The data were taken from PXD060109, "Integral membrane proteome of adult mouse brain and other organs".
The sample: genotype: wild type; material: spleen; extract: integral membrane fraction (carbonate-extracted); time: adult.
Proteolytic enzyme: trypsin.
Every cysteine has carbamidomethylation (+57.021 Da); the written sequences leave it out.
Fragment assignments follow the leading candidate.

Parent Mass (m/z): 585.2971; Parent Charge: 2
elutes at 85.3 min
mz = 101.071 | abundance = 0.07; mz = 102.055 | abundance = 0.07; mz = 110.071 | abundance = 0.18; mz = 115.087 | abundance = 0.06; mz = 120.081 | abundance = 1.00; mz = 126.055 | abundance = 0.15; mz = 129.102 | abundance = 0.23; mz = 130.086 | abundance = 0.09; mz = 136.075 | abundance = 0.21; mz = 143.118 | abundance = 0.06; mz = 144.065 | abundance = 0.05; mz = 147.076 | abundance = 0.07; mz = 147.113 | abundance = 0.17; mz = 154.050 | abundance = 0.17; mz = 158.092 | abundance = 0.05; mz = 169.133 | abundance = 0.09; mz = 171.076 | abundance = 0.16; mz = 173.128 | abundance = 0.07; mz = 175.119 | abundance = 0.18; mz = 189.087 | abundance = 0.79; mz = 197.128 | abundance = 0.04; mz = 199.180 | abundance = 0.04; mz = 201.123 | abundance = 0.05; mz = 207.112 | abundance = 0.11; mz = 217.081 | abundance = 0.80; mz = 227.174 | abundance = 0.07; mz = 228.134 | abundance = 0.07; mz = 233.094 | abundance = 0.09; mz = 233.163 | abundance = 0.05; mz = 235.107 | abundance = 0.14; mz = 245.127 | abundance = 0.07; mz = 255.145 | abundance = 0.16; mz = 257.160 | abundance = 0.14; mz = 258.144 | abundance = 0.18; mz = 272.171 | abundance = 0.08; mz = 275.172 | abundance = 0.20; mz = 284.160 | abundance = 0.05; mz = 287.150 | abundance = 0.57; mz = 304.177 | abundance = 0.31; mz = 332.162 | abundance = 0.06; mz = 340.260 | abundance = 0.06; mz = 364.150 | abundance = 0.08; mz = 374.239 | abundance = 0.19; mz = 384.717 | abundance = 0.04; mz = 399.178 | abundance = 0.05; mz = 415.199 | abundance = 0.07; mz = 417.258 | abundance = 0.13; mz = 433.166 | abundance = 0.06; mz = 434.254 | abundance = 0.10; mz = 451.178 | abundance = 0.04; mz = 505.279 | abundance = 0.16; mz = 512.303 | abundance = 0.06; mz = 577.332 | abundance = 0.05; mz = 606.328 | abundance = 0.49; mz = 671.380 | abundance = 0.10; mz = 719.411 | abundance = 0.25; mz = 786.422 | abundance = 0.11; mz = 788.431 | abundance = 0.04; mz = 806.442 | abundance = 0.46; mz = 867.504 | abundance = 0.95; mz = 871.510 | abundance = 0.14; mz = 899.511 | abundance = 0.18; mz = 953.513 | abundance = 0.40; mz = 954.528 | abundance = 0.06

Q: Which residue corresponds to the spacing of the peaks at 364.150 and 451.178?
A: gap=87.028; residue=serine (S); residue mass=87.032

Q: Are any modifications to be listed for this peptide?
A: No, nothing to report.

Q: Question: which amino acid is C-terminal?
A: Lysine (K).

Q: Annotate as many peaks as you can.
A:
imm(Q) 101.071
imm(E) 102.055
imm(F) 120.081
y1-H2O 129.102
y1-NH3 130.086
y1 147.113
int(SI-CO) 173.128
a2 189.087
int(SI) 201.123
int(FS-CO) 207.112
b2 217.081
int(VQ) 228.134
int(TM) 233.094
int(FS) 235.107
y2-H2O 257.160
y2-NH3 258.144
y2 275.172
int(TMV) 332.162
b3 364.150
y3 374.239
b4 451.178
y4 505.279
y5 606.328
y6 719.411
y7-H2O 788.431
y7 806.442
y8 953.513

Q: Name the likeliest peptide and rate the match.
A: SEFSITMVQK
Estimated confidence: 0.99
Other possibilities: -